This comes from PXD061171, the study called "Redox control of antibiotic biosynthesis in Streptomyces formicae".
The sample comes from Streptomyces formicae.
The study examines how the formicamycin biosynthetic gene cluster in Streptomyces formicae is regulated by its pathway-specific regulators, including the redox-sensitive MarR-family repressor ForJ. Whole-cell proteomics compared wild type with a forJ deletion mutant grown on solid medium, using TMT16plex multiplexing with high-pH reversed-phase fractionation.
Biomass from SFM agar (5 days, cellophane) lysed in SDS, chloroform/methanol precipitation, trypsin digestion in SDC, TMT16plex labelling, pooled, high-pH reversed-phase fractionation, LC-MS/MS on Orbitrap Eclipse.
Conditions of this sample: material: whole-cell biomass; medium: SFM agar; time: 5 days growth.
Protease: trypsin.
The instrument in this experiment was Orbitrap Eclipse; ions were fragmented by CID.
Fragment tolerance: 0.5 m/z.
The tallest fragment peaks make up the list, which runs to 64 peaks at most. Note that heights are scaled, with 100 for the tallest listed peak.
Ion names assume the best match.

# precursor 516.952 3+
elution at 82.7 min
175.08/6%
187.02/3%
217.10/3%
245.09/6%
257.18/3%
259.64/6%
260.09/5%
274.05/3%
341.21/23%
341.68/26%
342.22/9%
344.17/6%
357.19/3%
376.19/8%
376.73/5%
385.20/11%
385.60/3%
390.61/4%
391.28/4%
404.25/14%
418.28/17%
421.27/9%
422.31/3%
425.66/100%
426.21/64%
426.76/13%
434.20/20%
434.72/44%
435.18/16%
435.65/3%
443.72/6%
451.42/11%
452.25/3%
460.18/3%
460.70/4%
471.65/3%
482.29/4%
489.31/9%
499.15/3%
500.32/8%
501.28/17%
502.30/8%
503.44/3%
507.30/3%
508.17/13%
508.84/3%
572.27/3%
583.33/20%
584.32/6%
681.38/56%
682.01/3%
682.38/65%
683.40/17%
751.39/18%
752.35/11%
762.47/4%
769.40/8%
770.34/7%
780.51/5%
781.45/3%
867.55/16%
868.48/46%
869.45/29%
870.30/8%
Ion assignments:
| m/z | ion |
|---|---|
| 175.08 | y1 +R |
| 421.27 | y3 +FV |
| 259.64 | y4²⁺ +P |
| 681.38 | y5 +Y |
| 341.21 | y5²⁺ |
| 780.51 | y6 +V |
| 867.55 | y7 +S |
| 434.20 | y7²⁺ |
| 583.33 | b2 +[+304.2071]-DY |
| 682.38 | b3 +V |
| 769.40 | b4 +S |
| 385.20 | b4²⁺ |
| 868.48 | b5 +V |
| 257.18 | y2-NH3 |
| 404.25 | y3-NH3 |
| 500.32 | y4-H2O |
| 501.28 | y4-NH3 |
| 751.39 | b4-H2O |
| 507.30 | b6-H2O²⁺ |
| 422.31 | y3+i |
| 584.32 | b2+i |
| 683.40 | b3+i |
| 752.35 | b4-H2O+i |
| 869.45 | b5+i |
Peptide: [+304.2071]-DYVSVYPFVR
Est. probability: 0.99
Share of listed intensity explained: 49%
Backbone bonds with an ion: 7 of 9
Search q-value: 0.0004
Protein: Coproheme decarboxylase (chdC, A0A291QIC1)
Location: 136-145
Order not fixed by the main ion series: D1-Y2, F8-V9